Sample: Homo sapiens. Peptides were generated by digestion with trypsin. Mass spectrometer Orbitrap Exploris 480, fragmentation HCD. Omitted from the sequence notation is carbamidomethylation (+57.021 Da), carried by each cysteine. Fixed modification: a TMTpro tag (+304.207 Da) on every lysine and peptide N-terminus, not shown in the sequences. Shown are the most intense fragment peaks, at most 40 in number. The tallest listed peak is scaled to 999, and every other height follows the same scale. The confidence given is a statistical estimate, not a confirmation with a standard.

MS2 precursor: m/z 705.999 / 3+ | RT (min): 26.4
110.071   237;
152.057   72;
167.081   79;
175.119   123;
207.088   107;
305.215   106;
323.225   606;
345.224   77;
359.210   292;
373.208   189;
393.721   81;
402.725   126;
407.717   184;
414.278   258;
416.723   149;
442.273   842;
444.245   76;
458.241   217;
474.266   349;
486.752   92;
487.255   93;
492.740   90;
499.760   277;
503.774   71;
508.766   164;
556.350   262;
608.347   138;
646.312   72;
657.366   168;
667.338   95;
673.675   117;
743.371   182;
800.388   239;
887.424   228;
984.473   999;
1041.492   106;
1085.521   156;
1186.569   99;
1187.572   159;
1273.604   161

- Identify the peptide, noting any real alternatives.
  HPS[Phospho]HSTTPSGPGDEVAR
Est. probability: 98%
Competing matches: none

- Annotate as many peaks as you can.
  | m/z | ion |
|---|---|
| 110.071 | H immonium |
| 175.119 | y1 |
| 305.215 | intact tag |
| 345.224 | y3 |
| 373.208 | b4-H3PO4²⁺ |
| 414.278 | a1 |
| 416.723 | b5-H3PO4²⁺ |
| 442.273 | b1 |
| 474.266 | y4 |
| 492.740 | y10²⁺ |
| 608.347 | b3-H3PO4 |
| 646.312 | y6 |
| 743.371 | y7 |
| 800.388 | y8 |
| 887.424 | y9 |
| 984.473 | y10 |
| 1085.521 | y11 |
| 1186.569 | y12 |
| 1273.604 | y13 |

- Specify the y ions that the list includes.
  y1, y3, y4, y6, y7, y8, y9, y10, y11, y12 and y13.